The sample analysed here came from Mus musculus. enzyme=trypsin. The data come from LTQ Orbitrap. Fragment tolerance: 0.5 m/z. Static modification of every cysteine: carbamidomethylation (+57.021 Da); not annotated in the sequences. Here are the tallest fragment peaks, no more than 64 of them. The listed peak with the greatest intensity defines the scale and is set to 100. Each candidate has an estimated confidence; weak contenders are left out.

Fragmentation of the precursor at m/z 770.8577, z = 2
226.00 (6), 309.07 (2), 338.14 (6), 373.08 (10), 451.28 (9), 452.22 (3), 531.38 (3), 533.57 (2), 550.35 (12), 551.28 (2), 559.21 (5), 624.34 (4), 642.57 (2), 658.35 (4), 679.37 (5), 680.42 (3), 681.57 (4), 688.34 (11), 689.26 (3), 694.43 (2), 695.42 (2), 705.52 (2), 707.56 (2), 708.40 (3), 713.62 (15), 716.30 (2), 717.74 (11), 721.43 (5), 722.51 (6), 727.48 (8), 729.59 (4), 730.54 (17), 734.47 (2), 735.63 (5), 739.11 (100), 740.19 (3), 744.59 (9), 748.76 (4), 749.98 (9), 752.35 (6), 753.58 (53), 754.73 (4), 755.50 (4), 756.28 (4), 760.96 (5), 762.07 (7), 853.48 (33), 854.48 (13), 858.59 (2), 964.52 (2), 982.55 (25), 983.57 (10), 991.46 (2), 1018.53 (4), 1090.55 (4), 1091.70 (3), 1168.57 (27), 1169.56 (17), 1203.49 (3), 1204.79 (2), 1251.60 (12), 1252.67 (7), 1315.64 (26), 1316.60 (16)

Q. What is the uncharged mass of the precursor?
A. Subtract 1.00728 from the m/z and multiply the result by 2: 1539.701 Da.

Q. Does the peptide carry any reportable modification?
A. Yes, this peptide carries oxidation on M3.

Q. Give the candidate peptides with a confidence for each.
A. PQM[+15.9949]WESSEVLYR
Confidence: 99%

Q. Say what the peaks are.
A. 338.14: y2 | 451.28: y3 | 550.35: y4 | 679.37: y5 | 853.48: y7 | 982.55: y8 | 1168.57: y9 | 1315.64: y10 | 658.35: y10 2+ | 722.51: y11 2+ | 226.00: b2 | 373.08: b3 | 559.21: b4 | 688.34: b5 | 991.46: b8 | 1090.55: b9 | 1203.49: b10 | 964.52: y8-H2O | 713.62: y11-H2O 2+ | 531.38: a4 | 762.07: precursor-H2O 2+ | 452.22: y3 13C | 551.28: y4 13C | 680.42: y5 13C | 689.26: b5 13C | 854.48: y7 13C | 983.57: y8 13C | 1091.70: b9 13C | 1169.56: y9 13C | 1316.60: y10 13C